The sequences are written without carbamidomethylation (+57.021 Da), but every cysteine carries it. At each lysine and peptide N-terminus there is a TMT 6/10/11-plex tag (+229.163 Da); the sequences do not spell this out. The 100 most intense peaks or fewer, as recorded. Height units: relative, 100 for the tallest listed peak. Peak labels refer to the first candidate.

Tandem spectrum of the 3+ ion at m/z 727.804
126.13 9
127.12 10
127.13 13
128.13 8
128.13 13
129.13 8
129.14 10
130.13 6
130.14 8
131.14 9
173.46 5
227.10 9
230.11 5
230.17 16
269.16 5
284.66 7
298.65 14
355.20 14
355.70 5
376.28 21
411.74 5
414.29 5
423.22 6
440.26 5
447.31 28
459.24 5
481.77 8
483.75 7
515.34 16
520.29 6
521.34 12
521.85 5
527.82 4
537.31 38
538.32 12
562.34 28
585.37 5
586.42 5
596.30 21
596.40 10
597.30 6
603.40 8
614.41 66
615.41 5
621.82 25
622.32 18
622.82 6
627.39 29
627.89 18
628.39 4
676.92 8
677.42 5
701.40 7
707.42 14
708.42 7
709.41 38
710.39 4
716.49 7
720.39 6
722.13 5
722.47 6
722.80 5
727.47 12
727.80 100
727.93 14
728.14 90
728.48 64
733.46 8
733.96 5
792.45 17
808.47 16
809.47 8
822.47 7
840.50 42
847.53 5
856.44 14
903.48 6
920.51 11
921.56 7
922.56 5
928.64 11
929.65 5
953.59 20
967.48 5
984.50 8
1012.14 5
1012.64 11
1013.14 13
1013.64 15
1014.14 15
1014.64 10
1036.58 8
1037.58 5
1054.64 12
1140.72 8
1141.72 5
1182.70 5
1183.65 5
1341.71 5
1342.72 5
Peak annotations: 376.28 y1 +K, 603.40 y3 +NI, 716.49 y4 +I, 928.64 y6 +VI, 1140.72 y8 +PD, 521.34 b5^2+, 627.39 b7^2+ +PD, 676.92 b8^2+ +V, 733.46 b9^2+ +I, 722.13 p-NH3^3+, 727.80 p^3+, 230.17 tag ion, 126.13 reporter, 127.12 reporter, 127.13 reporter, 128.13 reporter, 128.13 reporter, 129.13 reporter, 129.14 reporter, 130.13 reporter, 130.14 reporter, 131.14 reporter, 521.85 b5^2+ isotope, 627.89 b7^2+ isotope, 628.39 b7^2+ 2nd isotope, 677.42 b8^2+ isotope, 722.47 p-NH3^3+ isotope, 722.80 p-NH3^3+ 2nd isotope, 728.14 p^3+ isotope, 728.48 p^3+ 2nd isotope, 733.96 b9^2+ isotope, 929.65 y6 isotope, 1141.72 y8 isotope
Suggested sequence: NLNLKPDVIINIK - 99%
Elemental formula: C92[13C]12H180N21[15N]3O25
Calculated mass: 2180.3865 Da
Bonds covered: 6 of 12
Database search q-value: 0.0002
Species: Homo sapiens
Stretches of unproven order: N1-K5, P6-D7, N11-I12

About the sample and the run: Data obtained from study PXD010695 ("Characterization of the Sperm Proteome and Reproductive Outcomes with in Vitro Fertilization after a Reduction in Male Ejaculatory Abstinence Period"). Sample source (organism): Homo sapiens. Recorded for this sample: material: sperm from semen; clinical group: normal. Protein digestion was performed with trypsin. Instrument: Orbitrap Fusion (fragmentation by HCD).